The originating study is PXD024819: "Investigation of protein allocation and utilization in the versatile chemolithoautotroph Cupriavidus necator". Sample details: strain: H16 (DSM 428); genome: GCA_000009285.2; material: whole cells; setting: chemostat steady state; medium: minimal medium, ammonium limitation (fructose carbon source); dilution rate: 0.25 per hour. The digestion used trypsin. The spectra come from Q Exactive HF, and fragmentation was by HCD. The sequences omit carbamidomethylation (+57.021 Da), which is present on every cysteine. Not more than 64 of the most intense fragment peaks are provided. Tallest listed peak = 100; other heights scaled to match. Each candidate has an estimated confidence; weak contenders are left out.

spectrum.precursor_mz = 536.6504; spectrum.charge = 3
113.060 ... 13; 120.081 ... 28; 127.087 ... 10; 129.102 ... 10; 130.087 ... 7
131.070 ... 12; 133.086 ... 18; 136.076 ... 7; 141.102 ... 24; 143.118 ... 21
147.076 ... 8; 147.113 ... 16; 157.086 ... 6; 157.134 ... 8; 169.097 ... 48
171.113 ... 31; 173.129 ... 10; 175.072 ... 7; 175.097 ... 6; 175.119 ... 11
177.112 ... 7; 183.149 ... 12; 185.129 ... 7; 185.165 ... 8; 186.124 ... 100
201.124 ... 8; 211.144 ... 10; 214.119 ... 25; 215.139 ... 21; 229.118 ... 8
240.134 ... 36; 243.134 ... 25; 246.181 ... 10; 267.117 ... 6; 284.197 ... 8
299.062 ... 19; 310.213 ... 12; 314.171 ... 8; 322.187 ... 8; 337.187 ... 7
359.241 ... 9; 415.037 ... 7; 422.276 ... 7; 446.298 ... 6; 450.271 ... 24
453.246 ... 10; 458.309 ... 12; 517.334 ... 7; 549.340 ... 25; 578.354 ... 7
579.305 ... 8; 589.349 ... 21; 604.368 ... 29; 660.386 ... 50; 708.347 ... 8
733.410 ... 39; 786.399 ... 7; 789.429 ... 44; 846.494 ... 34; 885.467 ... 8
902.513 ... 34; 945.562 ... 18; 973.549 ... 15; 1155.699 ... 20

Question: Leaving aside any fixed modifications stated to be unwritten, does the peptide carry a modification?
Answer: Nope.

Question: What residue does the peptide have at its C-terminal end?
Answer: Lysine, written K.

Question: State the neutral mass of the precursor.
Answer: Computed: 1606.929 Da. Method: (m/z − 1.00728) × 3.

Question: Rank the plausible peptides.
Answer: NVPAAPIVIESATVVK (99%)

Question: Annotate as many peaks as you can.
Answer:
129.102,y1-H2O
130.087,y1-NH3
147.113,y1
173.129,y3++
186.124,a2
214.119,b2
215.139,y4-NH3++
240.134,int(PAA)
246.181,y2
310.213,int(PIV)
337.187,int(PAAP)
446.298,y4
450.271,int(PAAPI)
453.246,b5
517.334,y5
549.340,int(PAAPIV)
578.354,y11++
604.368,y6
733.410,y7
846.494,y8
945.562,y9
1155.699,y11
Probably co-isolated: VALEAMVLAR, 2+, precursor 536.81. Ions: b2 171.113, y1 175.119, b3 284.197, y3 359.241, y4 458.309, y5 589.349, y6 660.386, y7 789.429, y8 902.513, y9 973.549